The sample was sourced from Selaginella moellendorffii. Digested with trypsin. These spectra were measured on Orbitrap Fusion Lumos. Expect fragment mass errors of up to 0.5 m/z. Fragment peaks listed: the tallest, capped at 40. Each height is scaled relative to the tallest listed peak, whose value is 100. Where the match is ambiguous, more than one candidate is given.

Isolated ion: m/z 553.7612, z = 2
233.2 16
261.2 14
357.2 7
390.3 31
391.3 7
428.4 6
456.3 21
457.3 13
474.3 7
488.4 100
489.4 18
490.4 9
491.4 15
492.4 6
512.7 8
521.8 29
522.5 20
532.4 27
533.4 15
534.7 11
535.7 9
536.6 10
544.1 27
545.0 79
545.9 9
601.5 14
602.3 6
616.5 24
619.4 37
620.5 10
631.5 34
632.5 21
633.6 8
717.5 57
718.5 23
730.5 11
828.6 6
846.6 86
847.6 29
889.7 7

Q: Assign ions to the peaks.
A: a2 233.2 | b2 261.2 | b3 390.3 | y3 391.3 | b4-NH3 474.3 | y4 488.4 | y4 M+1 489.4 | b4 491.4 | b4 M+1 492.4 | precursor-H2O 2+ 545.0 | b5-H2O 601.5 | y5 616.5 | b5 619.4 | b5 M+1 620.5 | y6 717.5 | y6 M+1 718.5 | y7-H2O 828.6 | y7 846.6 | y7 M+1 847.6

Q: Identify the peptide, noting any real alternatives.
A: M(ox)IETQPTDR
Conf.: 0.99

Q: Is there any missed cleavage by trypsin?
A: No.

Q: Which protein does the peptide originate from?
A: Peptidyl-prolyl cis-trans isomerase (SELMODRAFT_229229, D8SU63), residues 205 to 213; number of other genes with the same peptide: 1.